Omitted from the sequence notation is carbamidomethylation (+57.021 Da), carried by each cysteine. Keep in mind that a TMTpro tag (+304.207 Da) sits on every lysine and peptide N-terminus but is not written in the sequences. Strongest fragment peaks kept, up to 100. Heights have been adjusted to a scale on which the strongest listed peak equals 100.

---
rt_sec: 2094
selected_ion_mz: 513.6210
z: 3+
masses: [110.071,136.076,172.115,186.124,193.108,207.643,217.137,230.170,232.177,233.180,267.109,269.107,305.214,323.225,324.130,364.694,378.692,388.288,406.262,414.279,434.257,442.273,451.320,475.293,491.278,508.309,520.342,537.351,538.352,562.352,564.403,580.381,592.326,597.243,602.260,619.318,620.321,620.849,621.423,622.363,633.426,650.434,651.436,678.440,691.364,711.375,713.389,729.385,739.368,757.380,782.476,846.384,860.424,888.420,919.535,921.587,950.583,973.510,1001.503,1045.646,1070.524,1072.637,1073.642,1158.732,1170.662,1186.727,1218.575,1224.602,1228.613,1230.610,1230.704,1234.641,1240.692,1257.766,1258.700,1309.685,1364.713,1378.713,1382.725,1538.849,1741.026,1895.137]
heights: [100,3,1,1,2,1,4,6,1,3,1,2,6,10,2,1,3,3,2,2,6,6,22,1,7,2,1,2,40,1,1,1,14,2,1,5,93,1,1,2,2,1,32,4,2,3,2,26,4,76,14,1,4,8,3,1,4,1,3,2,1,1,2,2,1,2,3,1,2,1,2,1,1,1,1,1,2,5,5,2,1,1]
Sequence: EGEHMLSK
Match confidence: almost certain, 99%
PTMs: only the fixed ones
Monoisotopic mass: 1537.8420 Da
Precursor mass error: -0.5 ppm
Backbone bonds with an ion: 7 of 7
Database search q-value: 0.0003
Protein's organism: Rattus norvegicus
Order taken from the database: none
Interpreted peaks:
110.071: imm(H)
267.109: EH internal
269.107: HM internal
305.214: whole tag
324.130: GEH internal
406.262: a1
434.257: b1
451.320: y1
491.278: b2
520.342: y2-H2O
538.352: y2
592.326: a3
620.321: b3
633.426: y3-H2O
651.436: y3
729.385: a4
739.368: b4-H2O
757.380: b4
782.476: y4
860.424: a5
888.420: b5
919.535: y5
973.510: a6
1001.503: b6
1070.524: b7-H2O
1538.849: precursor

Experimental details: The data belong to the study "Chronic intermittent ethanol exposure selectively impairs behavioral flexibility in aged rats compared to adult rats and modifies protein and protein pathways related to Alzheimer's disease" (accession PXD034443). Origin (species): Rattus norvegicus. Experimental condition: material: hippocampus; time: young adult (8 weeks old at start); tmt mix: ethanol gavage and water gavage rats; fraction: 21. Peptides were generated by digestion with trypsin. The instrument was Q Exactive HF.